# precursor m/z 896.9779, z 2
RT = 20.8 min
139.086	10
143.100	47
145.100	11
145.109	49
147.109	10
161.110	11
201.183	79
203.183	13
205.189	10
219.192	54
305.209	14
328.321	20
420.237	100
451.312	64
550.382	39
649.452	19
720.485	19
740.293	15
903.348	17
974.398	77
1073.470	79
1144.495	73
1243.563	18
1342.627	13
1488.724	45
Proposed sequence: [+304.2054]-DC[+57.0215]C[+57.0215]YAVAVVK[+304.2054]
Certainty: confident
Next best: nothing close
Modifications: an iTRAQ 8-plex tag on the N-terminus, carbamidomethylation on C2, carbamidomethylation on C3 and an iTRAQ 8-plex tag on K10
Chemical formula: C64[13C]14H129N19[15N]2O22S2
Monoisotopic mass: 1791.9473 Da
Matched intensity: 60%
Bonds covered: 8 of 9
Neutral mass: 1791.941 Da
Labelled peaks: 305.21 [tag ion] | 420.24 [b1] | 451.31 [y1] | 550.38 [y2] | 649.45 [y3] | 720.49 [y4] | 740.29 [b3] | 903.35 [b4] | 974.40 [b5] | 1073.47 [b6] | 1144.50 [b7] | 1243.56 [b8] | 1342.63 [b9]

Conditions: Enzyme used for proteolysis: trypsin. The mass spectrometer used for acquisition was Q Exactive.